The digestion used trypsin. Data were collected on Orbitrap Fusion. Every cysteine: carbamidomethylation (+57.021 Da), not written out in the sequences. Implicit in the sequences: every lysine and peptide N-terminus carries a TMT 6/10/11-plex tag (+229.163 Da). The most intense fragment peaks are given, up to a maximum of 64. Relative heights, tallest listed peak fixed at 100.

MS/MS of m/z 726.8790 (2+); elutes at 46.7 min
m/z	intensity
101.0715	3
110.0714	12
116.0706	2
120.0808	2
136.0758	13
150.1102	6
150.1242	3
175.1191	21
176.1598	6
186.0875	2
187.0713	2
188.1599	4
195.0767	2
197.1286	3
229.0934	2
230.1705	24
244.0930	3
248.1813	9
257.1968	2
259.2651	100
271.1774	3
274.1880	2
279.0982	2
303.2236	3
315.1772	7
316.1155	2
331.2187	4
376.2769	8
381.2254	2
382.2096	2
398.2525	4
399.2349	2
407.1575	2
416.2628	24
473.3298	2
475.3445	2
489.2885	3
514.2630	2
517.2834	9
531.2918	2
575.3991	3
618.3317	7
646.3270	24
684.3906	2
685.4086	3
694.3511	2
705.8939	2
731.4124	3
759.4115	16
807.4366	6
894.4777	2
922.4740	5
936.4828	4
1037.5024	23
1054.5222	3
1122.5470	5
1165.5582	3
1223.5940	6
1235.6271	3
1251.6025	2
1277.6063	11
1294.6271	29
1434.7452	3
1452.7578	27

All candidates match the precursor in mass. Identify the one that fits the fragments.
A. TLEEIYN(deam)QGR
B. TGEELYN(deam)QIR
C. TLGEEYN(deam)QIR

(B)
The number of matched b and y ions is 3 for A, 14 for B and 10 for C.

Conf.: 99%
Fragment annotation: 101.0715 Imm-Q | 136.0758 Imm-Y | 175.1191 y(1) | 230.1705 cleaved tag | 271.1774 y(2)-NH3 | 303.2236 a(1) | 316.1155 int. GEE | 331.2187 b(1) | 398.2525 y(3)-H2O | 399.2349 y(3)-NH3 | 407.1575 int. YN(deam)Q | 416.2628 y(3) | 489.2885 a(3) | 514.2630 y(4)-NH3 | 517.2834 b(3) | 531.2918 y(4) | 618.3317 a(4) | 646.3270 b(4) | 694.3511 y(5) | 731.4124 a(5) | 759.4115 b(5) | 807.4366 y(6) | 894.4777 a(6) | 922.4740 b(6) | 936.4828 y(7) | 1037.5024 b(7) | 1122.5470 y(9) | 1165.5582 b(8) | 1452.7578 parent